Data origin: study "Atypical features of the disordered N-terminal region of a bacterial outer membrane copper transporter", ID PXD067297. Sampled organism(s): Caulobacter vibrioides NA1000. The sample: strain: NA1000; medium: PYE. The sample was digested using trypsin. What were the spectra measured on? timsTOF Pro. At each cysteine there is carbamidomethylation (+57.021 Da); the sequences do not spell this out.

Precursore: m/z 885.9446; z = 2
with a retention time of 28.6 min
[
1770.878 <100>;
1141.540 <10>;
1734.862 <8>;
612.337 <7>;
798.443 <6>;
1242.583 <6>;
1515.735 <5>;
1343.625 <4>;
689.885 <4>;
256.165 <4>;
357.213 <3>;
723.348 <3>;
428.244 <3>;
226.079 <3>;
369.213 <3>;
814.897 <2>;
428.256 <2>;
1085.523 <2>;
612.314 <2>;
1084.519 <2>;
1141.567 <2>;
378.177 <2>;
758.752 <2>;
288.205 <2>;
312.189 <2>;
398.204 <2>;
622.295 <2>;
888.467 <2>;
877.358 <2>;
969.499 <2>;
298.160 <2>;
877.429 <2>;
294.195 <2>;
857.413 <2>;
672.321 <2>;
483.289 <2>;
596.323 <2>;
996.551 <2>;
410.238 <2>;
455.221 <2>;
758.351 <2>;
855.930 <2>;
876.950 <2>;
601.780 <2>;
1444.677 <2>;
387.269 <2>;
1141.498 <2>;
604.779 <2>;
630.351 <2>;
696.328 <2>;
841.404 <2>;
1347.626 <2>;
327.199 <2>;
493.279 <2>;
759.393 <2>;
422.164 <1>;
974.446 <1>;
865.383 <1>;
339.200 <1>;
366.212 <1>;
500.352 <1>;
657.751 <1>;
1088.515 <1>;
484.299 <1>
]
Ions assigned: 1770.878: precursor+ | 1141.540: y10+ | 612.337: b7-H2O+ | 1242.583: y11+ | 1515.735: y14+ | 1343.625: y12+ | 256.165: b3+ | 357.213: internal AIAT | 814.897: y15++ | 428.256: b5+ | 1085.523: y9+ isotope | 1084.519: y9+ | 288.205: y2+ | 969.499: y8+ | 877.429: precursor-NH3++ | 672.321: y12++ | 410.238: b5-H2O+ | 758.351: y14++ | 876.950: precursor-H2O++ | 1444.677: y13+ | 387.269: y3+ | 630.351: b7+ | 841.404: b10-H2O+ | 327.199: b4+ | 974.446: b11+ | 500.352: y4+
Possible sequences:
1. AAIATTTGN[Deamidated]GDCHLVLR | secure
Modified residues: deamidation on N9; Elemental formula: C73H123N23O26S; Intensity explained: 68%; Bonds covered: 12 of 16; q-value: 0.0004